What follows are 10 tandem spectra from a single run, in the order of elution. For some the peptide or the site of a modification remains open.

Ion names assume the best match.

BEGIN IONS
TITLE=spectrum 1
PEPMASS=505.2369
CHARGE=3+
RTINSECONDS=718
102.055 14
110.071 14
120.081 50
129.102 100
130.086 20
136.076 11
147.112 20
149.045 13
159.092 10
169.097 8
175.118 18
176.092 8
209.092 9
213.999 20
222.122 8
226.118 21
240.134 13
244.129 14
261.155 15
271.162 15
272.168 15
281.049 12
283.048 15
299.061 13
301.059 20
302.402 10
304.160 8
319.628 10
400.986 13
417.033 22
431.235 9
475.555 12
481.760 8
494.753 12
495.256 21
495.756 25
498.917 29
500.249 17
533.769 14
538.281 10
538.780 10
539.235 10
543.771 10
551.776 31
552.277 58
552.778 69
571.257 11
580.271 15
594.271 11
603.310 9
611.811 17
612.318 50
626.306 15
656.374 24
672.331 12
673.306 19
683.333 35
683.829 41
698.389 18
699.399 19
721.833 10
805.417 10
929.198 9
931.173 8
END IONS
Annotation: 175.118 -> y1 +R; 805.417 -> y7; 500.249 -> y8(2+) +H(cam); 580.271 -> y9(2+) +C(cam); 673.306 -> y10(2+) +W; 721.833 -> y11(2+) +P; 169.097 -> b2 +AP; 571.257 -> y9-H2O(2+); 110.071 -> imm H; 159.092 -> imm W
Putative peptide: APWC(cam)H(cam)TTNSQVR
How sure: 40%
Also possible: n/a
Measured neutral mass: 1512.689 Da

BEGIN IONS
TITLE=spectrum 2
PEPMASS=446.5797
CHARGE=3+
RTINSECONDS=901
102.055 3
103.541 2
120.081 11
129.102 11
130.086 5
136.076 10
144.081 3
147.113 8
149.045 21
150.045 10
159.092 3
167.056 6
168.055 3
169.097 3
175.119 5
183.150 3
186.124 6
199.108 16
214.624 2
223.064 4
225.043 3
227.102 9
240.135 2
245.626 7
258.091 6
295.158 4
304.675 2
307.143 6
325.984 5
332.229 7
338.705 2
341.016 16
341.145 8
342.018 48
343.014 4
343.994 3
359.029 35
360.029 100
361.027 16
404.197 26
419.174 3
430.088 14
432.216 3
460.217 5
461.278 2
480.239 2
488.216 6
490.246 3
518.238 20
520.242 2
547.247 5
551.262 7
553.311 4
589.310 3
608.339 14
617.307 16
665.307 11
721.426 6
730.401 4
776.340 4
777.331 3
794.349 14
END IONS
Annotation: 147.113 -> y1 +K; 332.229 -> y2 +K(cam); 461.278 -> y3 +E; 608.339 -> y4 +F; 304.675 -> y4(2+); 721.426 -> y5 +L; 419.174 -> b3 +M(ox)RD; 518.238 -> b4 +V; 617.307 -> b5 +V; 730.401 -> b6 +L; 129.102 -> y1-H2O; 130.086 -> y1-NH3; 553.311 -> b5-CH4SO; 490.246 -> a4; 589.310 -> a5; 102.055 -> imm E; 120.081 -> imm F
Putative peptide: M(ox)RDVVLFEK(cam)K
How sure: 75%
Also possible: n/a
Measured neutral mass: 1336.717 Da

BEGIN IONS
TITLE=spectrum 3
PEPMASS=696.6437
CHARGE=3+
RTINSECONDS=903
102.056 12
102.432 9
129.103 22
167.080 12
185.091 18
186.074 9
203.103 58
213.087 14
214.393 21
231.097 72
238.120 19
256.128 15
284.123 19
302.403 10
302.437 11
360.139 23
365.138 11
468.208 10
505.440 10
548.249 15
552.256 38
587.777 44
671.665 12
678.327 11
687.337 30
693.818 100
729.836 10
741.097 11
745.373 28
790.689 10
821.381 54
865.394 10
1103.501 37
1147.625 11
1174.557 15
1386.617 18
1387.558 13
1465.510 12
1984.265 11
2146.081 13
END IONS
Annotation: 745.373 -> y5; 1103.501 -> y8 +PTC(cam); 552.256 -> y8(2+); 1174.557 -> y9 +A; 587.777 -> y9(2+); 1386.617 -> y11 +PD; 693.818 -> y11(2+); 821.381 -> y14(2+) +PSA; 231.097 -> b2 +TE; 360.139 -> b3 +E; 213.087 -> b2-H2O; 203.103 -> a2; 167.080 -> SP-H2O internal; 185.091 -> SP internal; 238.120 -> PSA-H2O internal; 256.128 -> PSA internal; 284.123 -> APD internal; 468.208 -> PSAPD internal; 102.056 -> imm E
Putative peptide: TEESPSAPDAPTC(cam)PK(cam)QC(cam)R
How sure: 35%
Also possible: n/a
Measured neutral mass: 2086.909 Da

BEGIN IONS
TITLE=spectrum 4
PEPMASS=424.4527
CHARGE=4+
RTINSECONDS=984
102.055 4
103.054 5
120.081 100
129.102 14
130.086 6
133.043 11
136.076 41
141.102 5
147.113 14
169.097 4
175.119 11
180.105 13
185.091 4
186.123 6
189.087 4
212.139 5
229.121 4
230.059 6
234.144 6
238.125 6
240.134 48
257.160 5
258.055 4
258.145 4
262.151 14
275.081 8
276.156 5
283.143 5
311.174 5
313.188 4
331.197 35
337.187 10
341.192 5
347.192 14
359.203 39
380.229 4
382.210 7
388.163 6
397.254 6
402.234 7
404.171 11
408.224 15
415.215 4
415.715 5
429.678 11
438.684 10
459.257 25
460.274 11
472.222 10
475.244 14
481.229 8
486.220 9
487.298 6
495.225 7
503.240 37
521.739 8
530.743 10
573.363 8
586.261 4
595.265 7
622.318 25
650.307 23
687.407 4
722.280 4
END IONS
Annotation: 175.119 -> y1 +R; 262.151 -> y2 +S; 359.203 -> y3 +P; 180.105 -> y3(2+); 722.280 -> b6; 438.684 -> b8(2+) +PG; 495.225 -> b9(2+) +I; 530.743 -> b10(2+) +A; 595.265 -> b11(2+) +E; 341.192 -> y3-H2O; 429.678 -> b8-H2O(2+); 486.220 -> b9-H2O(2+); 521.739 -> b10-H2O(2+); 586.261 -> b11-H2O(2+); 102.055 -> a1; 189.087 -> a2; 120.081 -> imm F
Putative peptide: ESSSH(cam)HPGIAEFPSR
How sure: 25%
Also possible: ESSSHH(cam)PGIAEFPSR (25%); (cam)-ESSSHHPGIAEFPSR (15%)
These differ only in where the modification sits.
Measured neutral mass: 1693.782 Da

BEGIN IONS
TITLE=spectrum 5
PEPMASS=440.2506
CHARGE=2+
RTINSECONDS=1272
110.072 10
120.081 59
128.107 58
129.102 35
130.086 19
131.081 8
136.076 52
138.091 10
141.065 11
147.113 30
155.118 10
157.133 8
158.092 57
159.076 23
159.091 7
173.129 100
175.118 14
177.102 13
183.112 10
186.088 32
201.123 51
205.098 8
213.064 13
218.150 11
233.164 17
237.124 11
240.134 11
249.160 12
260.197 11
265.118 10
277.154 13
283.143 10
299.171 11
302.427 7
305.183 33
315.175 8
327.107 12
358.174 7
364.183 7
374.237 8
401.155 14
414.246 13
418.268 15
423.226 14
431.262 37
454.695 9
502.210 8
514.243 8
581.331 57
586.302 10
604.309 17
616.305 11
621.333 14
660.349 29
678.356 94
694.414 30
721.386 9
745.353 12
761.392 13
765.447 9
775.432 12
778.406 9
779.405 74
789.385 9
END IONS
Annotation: 147.113 -> y1 +K; 218.150 -> y2 +A; 305.183 -> y3 +S; 418.268 -> y4 +L; 581.331 -> y5 +Y; 694.414 -> y6 +I; 765.447 -> y7 +A; 186.088 -> b2 +NA; 299.171 -> b3 +I; 129.102 -> y1-H2O; 130.086 -> y1-NH3; 201.123 -> y2-NH3; 158.092 -> a2; 136.076 -> imm Y
Putative peptide: NAIYLSAK
How sure: 99%
Also possible: n/a
Theoretical neutral mass: 878.4862 Da
Precursor mass error: +0.5 ppm
Taxon: Homo sapiens
Measured neutral mass: 878.487 Da
Termini: one end was not made by the enzyme

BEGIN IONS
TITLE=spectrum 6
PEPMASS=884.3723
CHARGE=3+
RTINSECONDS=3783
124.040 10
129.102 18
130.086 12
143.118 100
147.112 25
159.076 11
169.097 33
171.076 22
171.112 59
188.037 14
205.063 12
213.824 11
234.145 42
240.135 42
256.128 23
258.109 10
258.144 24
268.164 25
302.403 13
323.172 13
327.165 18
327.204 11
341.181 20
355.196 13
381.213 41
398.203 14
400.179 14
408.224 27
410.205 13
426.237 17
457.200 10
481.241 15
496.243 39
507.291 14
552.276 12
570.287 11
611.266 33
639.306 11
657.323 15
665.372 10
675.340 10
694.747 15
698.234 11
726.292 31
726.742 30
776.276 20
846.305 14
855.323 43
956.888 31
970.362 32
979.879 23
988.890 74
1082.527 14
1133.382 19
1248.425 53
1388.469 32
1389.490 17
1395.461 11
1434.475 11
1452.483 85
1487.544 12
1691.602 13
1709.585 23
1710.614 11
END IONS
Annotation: 147.112 -> y1 +K; 234.145 -> y2 +S; 381.213 -> y3 +F; 496.243 -> y4 +D; 611.266 -> y5 +D; 726.292 -> y6 +D; 970.362 -> y8 +DE; 1133.382 -> y9 +M(diox); 1248.425 -> y10 +D; 1395.461 -> y11 +M(ox); 698.234 -> y11(2+); 1452.483 -> y12 +G; 726.742 -> y12(2+); 776.276 -> y13(2+) +V; 988.890 -> y18(2+); 171.112 -> b2 +GI; 258.144 -> b3 +S; 129.102 -> y1-H2O; 130.086 -> y1-NH3; 1388.469 -> y12-CH4SO; 1434.475 -> y12-H2O; 694.747 -> y12-CH4SO(2+); 1487.544 -> y13-CH4SO; 1691.602 -> y15-H2O; 846.305 -> y15-H2O(2+); 956.888 -> y18-CH4SO(2+); 979.879 -> y18-H2O(2+); 240.135 -> b3-H2O; 341.181 -> b4-H2O; 570.287 -> b7-H2O; 657.323 -> b8-H2O; 143.118 -> a2; 159.076 -> SA internal; 169.097 -> PA internal; 205.063 -> GM(ox) internal; 256.128 -> ASP internal; 268.164 -> PAV internal; 327.165 -> AASP internal; 355.196 -> SPAV internal; 426.237 -> PAVGT internal
Putative peptide: GISTSAASPAVGTVGM(ox)DM(diox)DEDDDFSK
How sure: 90%
Also possible: n/a
Theoretical neutral mass: 2650.0898 Da
Precursor mass error: +2.0 ppm
Taxon: Homo sapiens
Measured neutral mass: 2650.095 Da

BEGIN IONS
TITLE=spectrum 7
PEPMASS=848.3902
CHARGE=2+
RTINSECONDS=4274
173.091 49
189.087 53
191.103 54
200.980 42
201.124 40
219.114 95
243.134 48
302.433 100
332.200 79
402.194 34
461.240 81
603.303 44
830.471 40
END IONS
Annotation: 191.103 -> y2 +TA; 219.114 -> b2 +AF; 332.200 -> b3 +L; 461.240 -> b4 +E; 173.091 -> y2-H2O; 402.194 -> y5-H2O; 189.087 -> ST internal; 243.134 -> LE internal
Putative peptide: AFLEVNEEGSEAAASTA
How sure: 85%
Also possible: n/a
Theoretical neutral mass: 1694.7635 Da
Precursor mass error: +1.4 ppm
Taxon: Homo sapiens
Measured neutral mass: 1694.766 Da
Termini: one end was not made by the enzyme

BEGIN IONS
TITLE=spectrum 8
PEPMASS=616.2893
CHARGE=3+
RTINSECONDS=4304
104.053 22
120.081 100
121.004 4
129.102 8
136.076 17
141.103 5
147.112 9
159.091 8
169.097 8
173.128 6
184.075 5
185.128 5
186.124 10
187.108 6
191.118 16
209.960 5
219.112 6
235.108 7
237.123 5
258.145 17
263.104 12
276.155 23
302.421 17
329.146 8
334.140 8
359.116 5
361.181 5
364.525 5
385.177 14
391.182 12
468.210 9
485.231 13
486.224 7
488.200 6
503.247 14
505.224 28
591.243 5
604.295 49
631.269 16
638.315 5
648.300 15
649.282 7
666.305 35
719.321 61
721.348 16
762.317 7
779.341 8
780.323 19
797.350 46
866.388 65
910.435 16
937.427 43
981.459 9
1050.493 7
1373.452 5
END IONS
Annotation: 147.112 -> y1 +K; 276.155 -> y2 +E; 391.182 -> y3 +D; 505.224 -> y4 +N; 604.295 -> y5 +V; 719.321 -> y6 +D; 866.388 -> y7 +F; 937.427 -> y8 +A; 503.247 -> b4; 666.305 -> b5 +Y; 797.350 -> b6 +M; 910.435 -> b7 +L; 981.459 -> b8 +A; 129.102 -> y1-H2O; 258.145 -> y2-H2O; 488.200 -> y4-NH3; 485.231 -> b4-H2O; 486.224 -> b4-NH3; 648.300 -> b5-H2O; 649.282 -> b5-NH3; 779.341 -> b6-H2O; 780.323 -> b6-NH3; 638.315 -> a5; 185.128 -> LA internal; 191.118 -> AF-CO internal; 219.112 -> AF internal; 235.108 -> FD-CO internal; 263.104 -> FD internal; 329.146 -> DVN internal; 334.140 -> AFD internal; 104.053 -> imm M; 120.081 -> imm F; 136.076 -> imm Y
Putative peptide: DTK(cam)TYMLAFDVNDEK
How sure: 50%
Also possible: (cam)-DTKTYMLAFDVNDEK (20%)
These differ only in where the modification sits.
Measured neutral mass: 1845.846 Da

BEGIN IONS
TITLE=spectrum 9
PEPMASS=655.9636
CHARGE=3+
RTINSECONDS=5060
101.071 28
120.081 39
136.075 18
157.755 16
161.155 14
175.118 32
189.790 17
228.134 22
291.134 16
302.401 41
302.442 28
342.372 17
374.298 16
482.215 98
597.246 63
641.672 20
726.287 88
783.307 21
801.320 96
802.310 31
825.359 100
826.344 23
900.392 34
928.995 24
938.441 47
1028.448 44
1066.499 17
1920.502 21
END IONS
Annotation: 175.118 -> y1 +R; 482.215 -> y3 +FC(cam); 597.246 -> y4 +N(deam); 726.287 -> y5 +E; 825.359 -> y6 +V; 938.441 -> y7 +L; 1066.499 -> y8 +Q; 801.320 -> b7; 900.392 -> b8 +V; 1028.448 -> b9 +Q; 783.307 -> b7-H2O; 228.134 -> VQ internal; 101.071 -> imm Q; 120.081 -> imm F
Putative peptide: HQDFN(deam)SAVQLVEN(deam)FC(cam)R
How sure: 75%
Also possible: HQ(deam)DFNSAVQLVEN(deam)FC(cam)R (25%)
These differ only in where the modification sits.
Taxon: Homo sapiens
Measured neutral mass: 1964.869 Da

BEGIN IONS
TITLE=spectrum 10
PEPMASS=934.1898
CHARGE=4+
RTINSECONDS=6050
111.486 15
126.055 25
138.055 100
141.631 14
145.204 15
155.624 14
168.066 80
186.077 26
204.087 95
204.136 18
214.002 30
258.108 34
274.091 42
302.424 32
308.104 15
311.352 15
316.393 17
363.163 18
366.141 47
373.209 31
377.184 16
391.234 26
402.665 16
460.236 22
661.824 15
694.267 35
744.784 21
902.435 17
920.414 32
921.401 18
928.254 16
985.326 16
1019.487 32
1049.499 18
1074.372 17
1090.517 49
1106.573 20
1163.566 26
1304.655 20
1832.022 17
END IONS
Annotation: 204.136 -> y2 +GK; 1074.372 -> y9; 694.267 -> y12(2+) +PSE; 744.784 -> y13(2+) +T; 920.414 -> b9; 1019.487 -> b10 +V; 1090.517 -> b11 +A; 402.665 -> b8-NH3(2+)
Putative peptide: KC(cam)SGTEASVVAPPPVVLLPDVETPSEEDC(cam)M(ox)FGN(deam)GK
How sure: 55%
Also possible: n/a
Measured neutral mass: 3732.730 Da

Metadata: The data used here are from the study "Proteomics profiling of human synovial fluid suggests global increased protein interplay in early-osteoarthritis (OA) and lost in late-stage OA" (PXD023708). The sample was obtained from Homo sapiens. Sample details: material: synovial fluid; clinical group: knee osteoarthritis. Digestion: trypsin. The spectra come from Q Exactive HF-X, and fragmentation was by HCD.